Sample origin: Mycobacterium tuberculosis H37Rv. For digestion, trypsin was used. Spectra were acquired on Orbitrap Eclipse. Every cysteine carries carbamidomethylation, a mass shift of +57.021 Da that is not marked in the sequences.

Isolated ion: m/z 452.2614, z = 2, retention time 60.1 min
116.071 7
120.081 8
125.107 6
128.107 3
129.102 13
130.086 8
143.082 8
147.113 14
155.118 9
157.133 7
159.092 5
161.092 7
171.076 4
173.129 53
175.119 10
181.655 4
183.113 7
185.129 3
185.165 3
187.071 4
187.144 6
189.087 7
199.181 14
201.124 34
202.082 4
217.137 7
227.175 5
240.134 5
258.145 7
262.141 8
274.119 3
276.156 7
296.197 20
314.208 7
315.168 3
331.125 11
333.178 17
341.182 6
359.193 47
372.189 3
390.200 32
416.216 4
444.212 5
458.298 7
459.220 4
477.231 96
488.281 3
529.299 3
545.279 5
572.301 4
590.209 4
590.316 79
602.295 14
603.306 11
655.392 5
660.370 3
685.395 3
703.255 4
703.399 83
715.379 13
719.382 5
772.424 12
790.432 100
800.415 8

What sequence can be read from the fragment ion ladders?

Precursor neutral mass is 902.508 Da (m/z 452.2614, charge state 2+).

We read the y series from the C-terminus, starting from water plus a proton (19.018):
y1 147.113: +128.095 = K
y2 276.156: +129.043 = E
y3 333.178: +57.022 = G
y4 390.200: +57.022 = G
y5 477.231: +87.031 = S
y6 590.316: +113.085 = L/I
y7 703.399: +113.083 = L/I
y8 790.432: +87.033 = S
Between the last y ion and the whole peptide (MH+): 113.08 = L/I

b series, reading in from the N-terminus, initial value a proton (1.007):
b2 201.124: +200.117 = a gap that fits L/I + S, or T + V (order open)
b3 314.208: +113.084 = L/I

The matched peptide reads LSLLSGGEK and has a calculated mass of 902.507 Da. These steps cannot tell L from I.

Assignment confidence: almost certain
Peaks accounted for: 129.10 (y1-H2O), 130.09 (y1-NH3), 147.11 (y1), 173.13 (a2), 183.11 (b2-H2O), 187.07 (internal-GE), 199.18 (internal-LL-CO), 201.12 (b2), 202.08 (internal-SGG), 227.18 (internal-LL), 258.15 (y2-H2O), 276.16 (y2), 296.20 (b3-H2O), 314.21 (b3), 315.17 (y3-H2O), 331.13 (internal-SGGE), 333.18 (y3), 372.19 (y4-H2O), 390.20 (y4), 459.22 (y5-H2O), 477.23 (y5), 572.30 (y6-H2O), 590.32 (y6), 685.40 (y7-H2O), 703.40 (y7), 772.42 (y8-H2O), 790.43 (y8)